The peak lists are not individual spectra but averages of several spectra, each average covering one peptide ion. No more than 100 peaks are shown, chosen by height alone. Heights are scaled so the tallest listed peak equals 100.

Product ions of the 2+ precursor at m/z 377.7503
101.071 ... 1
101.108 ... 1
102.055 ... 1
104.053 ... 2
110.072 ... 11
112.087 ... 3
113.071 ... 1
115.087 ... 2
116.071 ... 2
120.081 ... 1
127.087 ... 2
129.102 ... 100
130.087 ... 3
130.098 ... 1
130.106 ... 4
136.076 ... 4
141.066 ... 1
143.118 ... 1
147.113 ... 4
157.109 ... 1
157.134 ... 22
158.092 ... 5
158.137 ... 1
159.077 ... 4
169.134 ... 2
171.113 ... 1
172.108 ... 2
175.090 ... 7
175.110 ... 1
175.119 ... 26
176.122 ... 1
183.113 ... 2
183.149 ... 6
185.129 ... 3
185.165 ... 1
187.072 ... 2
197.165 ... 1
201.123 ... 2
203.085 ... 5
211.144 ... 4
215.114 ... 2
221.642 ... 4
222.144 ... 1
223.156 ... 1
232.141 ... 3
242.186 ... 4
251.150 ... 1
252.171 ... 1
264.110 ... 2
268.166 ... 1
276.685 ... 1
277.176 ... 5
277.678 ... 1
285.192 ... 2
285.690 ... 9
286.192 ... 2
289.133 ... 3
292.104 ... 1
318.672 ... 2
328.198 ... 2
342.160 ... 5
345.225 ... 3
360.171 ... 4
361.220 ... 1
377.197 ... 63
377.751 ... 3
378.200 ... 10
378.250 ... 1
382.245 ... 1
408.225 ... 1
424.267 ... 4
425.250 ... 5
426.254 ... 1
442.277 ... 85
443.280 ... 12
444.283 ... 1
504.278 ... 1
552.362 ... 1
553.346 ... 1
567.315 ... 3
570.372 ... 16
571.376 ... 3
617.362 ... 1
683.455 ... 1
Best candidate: ALKPLGR
Conf.: very strong, 99%
Backbone bonds with an ion: 6 of 6
Source protein: Quinone-dependent D-lactate dehydrogenase (dld, P06149)
Protein positions: 130-136
Order taken from the database: none
Fragment matches: 101.108 (imm K), 112.087 (imm R-NH3), 143.118 (internal LG-CO), 157.109 (y1-H2O), 157.134 (a2), 158.092 (y1-NH3), 158.137 (a2 isotope), 171.113 (internal LG), 175.119 (y1), 176.122 (y1 isotope), 183.149 (internal PL-CO), 185.129 (b2), 211.144 (internal PL), 215.114 (y2-NH3), 221.642 (y4^2+), 222.144 (y4^2+ isotope), 232.141 (y2), 242.186 (internal LK), 268.166 (internal PLG), 277.176 (y5-NH3^2+), 277.678 (y5-NH3^2+ isotope), 285.690 (y5^2+), 286.192 (y5^2+ isotope), 328.198 (y3-NH3), 345.225 (y3), 377.751 (p^2+), 378.250 (p^2+ isotope), 424.267 (y4-H2O), 425.250 (y4-NH3), 426.254 (y4-NH3 isotope), 442.277 (y4), 443.280 (y4 isotope), 444.283 (y4 2nd isotope), 553.346 (y5-NH3), 570.372 (y5), 571.376 (y5 isotope), 683.455 (y6)

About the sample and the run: Biological source: Escherichia coli. The method of fragmentation was HCD.